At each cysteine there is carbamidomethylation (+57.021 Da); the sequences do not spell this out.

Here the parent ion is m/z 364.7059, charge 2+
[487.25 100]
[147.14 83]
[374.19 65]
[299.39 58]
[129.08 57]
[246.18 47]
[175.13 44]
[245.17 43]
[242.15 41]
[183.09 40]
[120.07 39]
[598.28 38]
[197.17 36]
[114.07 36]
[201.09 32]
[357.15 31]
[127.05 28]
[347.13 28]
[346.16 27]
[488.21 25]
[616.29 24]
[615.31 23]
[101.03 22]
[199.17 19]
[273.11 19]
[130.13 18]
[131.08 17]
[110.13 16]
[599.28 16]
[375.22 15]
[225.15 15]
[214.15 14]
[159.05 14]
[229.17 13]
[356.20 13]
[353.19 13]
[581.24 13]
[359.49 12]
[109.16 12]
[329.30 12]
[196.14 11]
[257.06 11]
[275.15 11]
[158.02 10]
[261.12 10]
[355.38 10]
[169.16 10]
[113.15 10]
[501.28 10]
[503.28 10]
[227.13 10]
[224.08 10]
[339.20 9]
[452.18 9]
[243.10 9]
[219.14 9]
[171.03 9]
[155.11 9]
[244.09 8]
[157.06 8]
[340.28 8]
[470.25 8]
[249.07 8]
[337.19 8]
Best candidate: QIGTGPR
Reliability: doubtful, 30%
Alternatives: IPGSQAR, doubtful, 15%; something else, tentative, 55%
More than one sequence is compatible with the scan.
Neutral mass: 727.397 Da
What each peak is for the first candidate:
- 175.13: y1
- 329.30: y3
- 487.25: y5
- 242.15: b2
- 299.39: b3
- 224.08: b2-H2O
- 225.15: b2-NH3
- 101.03: a1
- 214.15: a2
- 488.21: y5 iso1

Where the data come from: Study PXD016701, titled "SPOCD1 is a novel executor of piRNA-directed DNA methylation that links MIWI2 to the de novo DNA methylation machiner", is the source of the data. This one is from Mus musculus. Conditions of this sample: material: foetal testis; time: embryonic day 16.5; genotype: wild type; treatment: benzonase; extract: anti-HA immunoprecipitation. Digested with trypsin. Acquisition: HCD on Orbitrap Fusion Lumos. Fragment tolerance: 0.5 m/z.